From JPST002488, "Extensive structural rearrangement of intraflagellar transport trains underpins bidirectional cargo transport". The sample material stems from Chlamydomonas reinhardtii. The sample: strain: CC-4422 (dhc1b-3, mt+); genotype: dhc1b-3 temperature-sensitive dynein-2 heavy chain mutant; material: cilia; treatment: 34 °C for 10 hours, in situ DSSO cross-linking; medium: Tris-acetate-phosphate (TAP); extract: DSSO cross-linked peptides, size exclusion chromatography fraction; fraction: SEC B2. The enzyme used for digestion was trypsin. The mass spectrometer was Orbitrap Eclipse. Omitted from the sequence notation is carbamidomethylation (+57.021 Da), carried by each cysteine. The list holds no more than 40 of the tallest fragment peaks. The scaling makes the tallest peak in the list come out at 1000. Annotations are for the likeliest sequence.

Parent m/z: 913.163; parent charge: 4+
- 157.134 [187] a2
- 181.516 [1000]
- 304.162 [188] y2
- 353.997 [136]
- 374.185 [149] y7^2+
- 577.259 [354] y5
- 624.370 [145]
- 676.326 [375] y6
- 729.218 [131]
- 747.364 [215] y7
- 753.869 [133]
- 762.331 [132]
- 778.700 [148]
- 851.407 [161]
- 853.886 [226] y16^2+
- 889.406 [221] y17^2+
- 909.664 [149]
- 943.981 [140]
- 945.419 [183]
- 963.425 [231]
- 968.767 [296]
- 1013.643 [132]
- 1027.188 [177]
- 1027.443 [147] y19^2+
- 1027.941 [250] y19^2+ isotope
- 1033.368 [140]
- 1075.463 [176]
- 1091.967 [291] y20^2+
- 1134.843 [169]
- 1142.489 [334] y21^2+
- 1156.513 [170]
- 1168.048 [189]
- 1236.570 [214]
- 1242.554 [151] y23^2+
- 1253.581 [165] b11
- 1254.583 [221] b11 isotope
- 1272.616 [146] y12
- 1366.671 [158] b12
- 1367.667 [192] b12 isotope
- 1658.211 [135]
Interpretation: ALELCVEHDVSITEEM(ox)ADSMTPDKNAAVSADER, 85%
Elemental formula: C148H241N41O60S3; Monoisotopic mass: 3648.6230 Da; Intensity explained: 47%; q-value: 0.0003; Measured neutral mass: 3648.623 Da; Order not shown by the fragments: A1-V10, E15-M16, D18-T21, P22-A26, S29-D31, E32-R33